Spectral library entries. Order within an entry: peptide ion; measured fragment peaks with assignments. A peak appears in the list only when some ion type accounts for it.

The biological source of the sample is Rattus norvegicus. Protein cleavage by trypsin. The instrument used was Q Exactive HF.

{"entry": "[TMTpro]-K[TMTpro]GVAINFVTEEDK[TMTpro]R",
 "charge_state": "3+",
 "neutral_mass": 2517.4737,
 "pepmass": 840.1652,
 "peak_list": [[2518.48, 999, "p+"], [1912.07, 38, "b12+"], [1781.97, 43, "y13+"], [1625.88, 36, "y11+"], [1554.84, 22, "y10+"], [1441.76, 41, "y9+"], [1437.91, 34, "b8+"], [1338.84, 47, "b7+"], [1327.72, 21, "y8+"], [1310.84, 15, "a7+"], [1191.77, 52, "b6+"], [1081.58, 37, "y6+"], [1077.73, 29, "b5+"], [964.64, 41, "b4+"], [893.61, 32, "b3+"], [865.61, 17, "a3+"], [851.49, 19, "y4+"], [737.52, 23, "b1+"], [722.45, 18, "y3+"], [607.42, 168, "y2+"], [175.12, 20, "y1+"]]}
Certainty: confident

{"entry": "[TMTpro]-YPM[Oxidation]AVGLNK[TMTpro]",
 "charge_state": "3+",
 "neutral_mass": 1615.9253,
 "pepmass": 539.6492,
 "peak_list": [[939.49, 79, "b6+"], [783.40, 387, "b4+"], [755.41, 78, "a4+"], [735.47, 398, "y4+"], [719.40, 85, "b4-CH4SO+"], [712.37, 679, "b3+"], [678.45, 82, "y3+"], [648.37, 234, "b3-CH4SO+"], [565.36, 403, "y2+"], [565.33, 390, "b2+"], [548.34, 67, "y2-NH3+"], [468.28, 999, "b1+"], [451.32, 464, "y1+"], [440.28, 123, "a1+"], [305.21, 215, "whole tag"], [245.10, 71, "internal-PM[Oxidation]"]]}
Certainty: confident